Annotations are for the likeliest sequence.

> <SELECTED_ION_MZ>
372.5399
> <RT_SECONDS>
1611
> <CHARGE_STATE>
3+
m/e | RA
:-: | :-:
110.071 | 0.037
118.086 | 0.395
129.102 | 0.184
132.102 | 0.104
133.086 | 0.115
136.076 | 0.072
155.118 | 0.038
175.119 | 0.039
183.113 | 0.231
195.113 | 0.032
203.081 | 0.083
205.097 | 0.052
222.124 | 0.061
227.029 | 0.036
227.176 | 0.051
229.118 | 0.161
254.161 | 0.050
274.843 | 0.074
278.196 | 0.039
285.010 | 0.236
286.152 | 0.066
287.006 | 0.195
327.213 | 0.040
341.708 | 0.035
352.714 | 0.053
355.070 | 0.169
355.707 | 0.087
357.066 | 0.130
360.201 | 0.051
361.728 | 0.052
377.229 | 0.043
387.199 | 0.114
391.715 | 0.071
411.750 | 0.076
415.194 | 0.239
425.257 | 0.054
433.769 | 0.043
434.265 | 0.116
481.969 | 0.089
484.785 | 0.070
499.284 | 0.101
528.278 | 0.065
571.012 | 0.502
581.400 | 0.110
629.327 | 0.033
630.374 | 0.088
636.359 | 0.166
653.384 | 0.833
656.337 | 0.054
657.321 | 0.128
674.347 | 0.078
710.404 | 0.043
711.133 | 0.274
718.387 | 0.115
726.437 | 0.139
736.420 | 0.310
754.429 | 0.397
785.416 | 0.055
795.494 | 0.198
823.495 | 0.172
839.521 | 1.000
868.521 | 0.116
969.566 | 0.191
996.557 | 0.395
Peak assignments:
y1: 132.102
b2: 286.152
a3: 387.199
b3: 415.194
b4: 528.278
a5: 629.327
b5: 657.321
b6: 785.416
Peptide candidates:
#1 REEIEKQAL - high, 90%
Calculated mass: 1114.5982 Da
Precursor error: -0.3 ppm
Share of listed intensity explained: 9%
Cleavages seen: 6 of 8
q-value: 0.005
Protein match: LIM domain only protein 7 (LMO7, Q8WWI1)
Residues: 763-771
Taxon: Homo sapiens
Neutral mass: 1114.598 Da
Residues the ladder does not order: R1-E2, Q7-A8

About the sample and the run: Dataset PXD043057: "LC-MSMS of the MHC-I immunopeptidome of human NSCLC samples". Species sampled: Homo sapiens. The sample: material: lung tumor tissue; clinical group: non-small cell lung carcinoma; extract: MHC class I immunoprecipitation (W6/32), eluted peptides. Peptides analyzed as is, no protease digest. Instrument: orbitrap.